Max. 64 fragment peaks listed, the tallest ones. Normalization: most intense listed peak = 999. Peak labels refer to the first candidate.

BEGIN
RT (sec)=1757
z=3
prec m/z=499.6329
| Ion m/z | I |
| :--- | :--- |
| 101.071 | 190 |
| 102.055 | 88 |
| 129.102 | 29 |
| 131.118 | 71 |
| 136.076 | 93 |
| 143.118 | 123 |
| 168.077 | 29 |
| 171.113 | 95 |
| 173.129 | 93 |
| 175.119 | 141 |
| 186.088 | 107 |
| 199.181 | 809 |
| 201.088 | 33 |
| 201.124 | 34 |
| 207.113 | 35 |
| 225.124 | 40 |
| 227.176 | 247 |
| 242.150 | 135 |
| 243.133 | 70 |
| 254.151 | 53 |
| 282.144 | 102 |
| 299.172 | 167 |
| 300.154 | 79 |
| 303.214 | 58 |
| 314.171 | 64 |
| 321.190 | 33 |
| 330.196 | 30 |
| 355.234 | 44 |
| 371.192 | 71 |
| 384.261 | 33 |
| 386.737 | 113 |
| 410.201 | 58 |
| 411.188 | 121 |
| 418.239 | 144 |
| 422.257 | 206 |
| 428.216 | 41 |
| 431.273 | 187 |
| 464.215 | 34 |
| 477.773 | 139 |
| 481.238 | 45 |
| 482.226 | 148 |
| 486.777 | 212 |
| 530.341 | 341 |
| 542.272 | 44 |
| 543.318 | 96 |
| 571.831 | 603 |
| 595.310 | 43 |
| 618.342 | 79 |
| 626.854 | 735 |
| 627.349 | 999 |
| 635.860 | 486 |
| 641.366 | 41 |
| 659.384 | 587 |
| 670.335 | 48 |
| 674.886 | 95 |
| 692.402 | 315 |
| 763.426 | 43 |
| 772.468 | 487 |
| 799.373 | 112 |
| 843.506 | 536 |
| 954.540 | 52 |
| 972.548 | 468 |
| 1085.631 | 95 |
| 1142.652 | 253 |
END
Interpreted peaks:
175.119 → y(1)
303.214 → y(2)
431.273 → y(3)
530.341 → y(4)
659.384 → y(5)
330.196 → y(5)^2
772.468 → y(6)
386.737 → y(6)^2
843.506 → y(7)
422.257 → y(7)^2
972.548 → y(8)
486.777 → y(8)^2
1085.631 → y(9)
543.318 → y(9)^2
1142.652 → y(10)
571.831 → y(10)^2
635.860 → y(11)^2
692.402 → y(12)^2
227.176 → b(2)
355.234 → b(3)
321.190 → y(5)-H2O^2
954.540 → y(8)-H2O
477.773 → y(8)-H2O^2
626.854 → y(11)-H2O^2
627.349 → y(11)-NH3^2
199.181 → a(2)
143.118 → internal GL-CO
171.113 → internal GL
186.088 → internal QG
201.088 → internal EA
225.124 → internal LE-H2O
242.150 → internal LQ
243.133 → internal LE
282.144 → internal GLE-H2O
299.172 → internal LQG
300.154 → internal GLE
314.171 → internal LEA
371.192 → internal GLEA
428.216 → internal QGLE
101.071 → immonium Q
102.055 → immonium E
ID: ILQGLEALEVQKR
Confidence: almost certain, 99%
Formula: C66H117N19O20 | Calculated monoisotopic mass: 1495.8722 Da | Error: +3.1 ppm | Share of listed intensity explained: 86% | Bonds covered: 12 of 12 | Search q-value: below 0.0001 | Source protein: UDP-N-acetylglucosamine 2-epimerase (Celly_2636, F0R9V8) | Location: 326-338 | Protein's organism: Cellulophaga lytica | Order taken from the database: none

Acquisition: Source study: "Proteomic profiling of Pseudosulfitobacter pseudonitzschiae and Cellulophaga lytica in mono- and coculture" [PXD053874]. Species listed for the study: Cellulophaga lytica and Pseudosulfitobacter pseudonitzschiae. Cleavage enzyme: trypsin. Tandem mass spectra were obtained on Orbitrap Exploris 480 by means of HCD fragmentation.